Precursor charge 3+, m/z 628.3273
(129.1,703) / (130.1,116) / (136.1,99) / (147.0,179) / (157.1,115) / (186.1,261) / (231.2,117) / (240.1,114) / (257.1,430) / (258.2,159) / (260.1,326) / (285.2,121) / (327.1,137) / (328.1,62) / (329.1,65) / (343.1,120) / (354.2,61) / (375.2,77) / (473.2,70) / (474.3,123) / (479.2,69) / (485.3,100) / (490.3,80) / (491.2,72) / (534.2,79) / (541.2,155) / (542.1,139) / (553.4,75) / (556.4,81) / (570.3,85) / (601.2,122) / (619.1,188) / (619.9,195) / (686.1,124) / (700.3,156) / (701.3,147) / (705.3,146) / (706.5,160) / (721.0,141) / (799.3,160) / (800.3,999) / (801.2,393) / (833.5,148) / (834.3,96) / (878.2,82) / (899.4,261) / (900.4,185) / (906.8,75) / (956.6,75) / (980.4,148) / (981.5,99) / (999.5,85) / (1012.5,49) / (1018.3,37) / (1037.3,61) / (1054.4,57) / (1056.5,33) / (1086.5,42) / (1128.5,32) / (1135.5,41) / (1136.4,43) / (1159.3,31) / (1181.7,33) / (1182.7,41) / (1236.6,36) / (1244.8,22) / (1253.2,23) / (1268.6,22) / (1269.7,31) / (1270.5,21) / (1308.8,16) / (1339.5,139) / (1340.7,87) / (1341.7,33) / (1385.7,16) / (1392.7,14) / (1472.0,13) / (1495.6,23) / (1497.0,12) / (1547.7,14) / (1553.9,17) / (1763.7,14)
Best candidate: AGGVASGFTHVVPNDVDIK
Certainty: secure, 99%
PTMs: none
Monoisotopic mass: 1881.9585 Da
Share of listed intensity explained: 50%
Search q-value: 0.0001
Observed mass: 1881.960 Da
Labelled peaks: 147.0 y_1+ | 260.1 y_2+ | 375.2 y_3+ | 474.3 y_4+ | 800.3 y_7+ | 899.4 y_8+ | 1135.5 y_10+ | 1236.6 y_11+ | 619.1 y_11++ | 721.0 y_13++ | 878.2 y_17++ | 906.8 y_18++ | 129.1 b_2+ | 186.1 b_3+ | 285.2 b_4+ | 705.3 b_15++ | 257.1 a_4+ | 801.2 y_7+ iso1 | 900.4 y_8+ iso1

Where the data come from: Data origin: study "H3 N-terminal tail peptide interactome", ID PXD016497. Organism: Xenopus laevis. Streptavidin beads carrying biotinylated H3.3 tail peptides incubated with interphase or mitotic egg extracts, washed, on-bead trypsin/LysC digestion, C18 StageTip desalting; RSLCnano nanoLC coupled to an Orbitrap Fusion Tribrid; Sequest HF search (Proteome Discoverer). Sample details: material: egg extract; extract: biotinylated H3.3 N-terminal tail peptide pull-down, streptavidin beads. Digest: trypsin. Fragmented using HCD. Fragment masses are of low resolution, good to about 0.5 m/z.